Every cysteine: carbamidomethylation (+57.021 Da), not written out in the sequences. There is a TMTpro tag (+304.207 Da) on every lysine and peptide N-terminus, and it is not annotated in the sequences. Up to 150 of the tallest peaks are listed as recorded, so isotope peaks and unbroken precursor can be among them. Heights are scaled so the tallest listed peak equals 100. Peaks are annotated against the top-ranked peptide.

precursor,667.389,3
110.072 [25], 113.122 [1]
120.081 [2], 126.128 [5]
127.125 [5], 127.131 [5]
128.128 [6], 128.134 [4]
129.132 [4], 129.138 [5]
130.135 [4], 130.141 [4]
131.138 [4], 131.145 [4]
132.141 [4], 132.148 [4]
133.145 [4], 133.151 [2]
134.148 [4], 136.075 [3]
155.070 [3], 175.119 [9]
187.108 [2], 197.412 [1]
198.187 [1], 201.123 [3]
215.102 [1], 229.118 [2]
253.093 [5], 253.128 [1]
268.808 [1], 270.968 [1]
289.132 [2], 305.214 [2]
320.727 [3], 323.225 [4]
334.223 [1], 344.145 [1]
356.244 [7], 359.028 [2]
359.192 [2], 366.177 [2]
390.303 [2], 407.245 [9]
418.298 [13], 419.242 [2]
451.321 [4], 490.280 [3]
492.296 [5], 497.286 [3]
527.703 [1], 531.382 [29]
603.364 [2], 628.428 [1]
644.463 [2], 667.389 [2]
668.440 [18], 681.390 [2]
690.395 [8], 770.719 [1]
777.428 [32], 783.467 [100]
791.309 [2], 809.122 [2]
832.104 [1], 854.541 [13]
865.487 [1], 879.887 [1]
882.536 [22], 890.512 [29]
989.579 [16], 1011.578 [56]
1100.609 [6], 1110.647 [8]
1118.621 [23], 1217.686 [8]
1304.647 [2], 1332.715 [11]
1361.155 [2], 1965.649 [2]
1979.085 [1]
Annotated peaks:
175.119,y1+
419.242,y3+
490.280,y4+
603.364,y5+
690.395,y6+
777.428,y7+
890.512,y8+
989.579,y9+
1118.621,y10+
1217.686,y11+
1332.715,y12+
418.298,b1+
531.382,b2+
783.467,b4+
882.536,b5+
1011.578,b6+
1110.647,b7+
289.132,y2-NH3+
1100.609,y10-H2O+
497.286,b6-H2O++
390.303,a1+
854.541,a5+
667.389,precursor+++
187.108,int DV-CO
201.123,int LS
215.102,int DV
229.118,int VE
253.093,int HD
344.145,int DVE
359.192,int SSLA
366.177,int LHD
110.072,imm H
305.214,tag ion
126.128,tag reporter
127.125,tag reporter
127.131,tag reporter
128.128,tag reporter
128.134,tag reporter
129.132,tag reporter
129.138,tag reporter
130.135,tag reporter
130.141,tag reporter
131.138,tag reporter
131.145,tag reporter
132.141,tag reporter
132.148,tag reporter
133.145,tag reporter
133.151,tag reporter
134.148,tag reporter
Candidate: LLHDVEVLSSLALMR - very high, 99%
Modifications: only the fixed ones | Calculated monoisotopic mass: 1999.1461 Da | Matched intensity: 85% | Bond coverage: 13 of 14 | From protein: Alpha-mannosidase 2C1 (MAN2C1, A0A9F2WJK7) | Protein positions: 545-559 | Neutral mass: 1999.145 Da | Order taken from the database: L13-M14

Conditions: The sample was prepared from Python bivittatus. Conditions of this sample: material: heart ventricle tissue; mixed: pooled feeding timepoints (TMT multiplex). Proteolytic enzyme: trypsin. The instrument in this experiment was Q Exactive HF-X. Peaks come from MaxQuant's processed lists, in which most multiply charged fragments are given as 1+.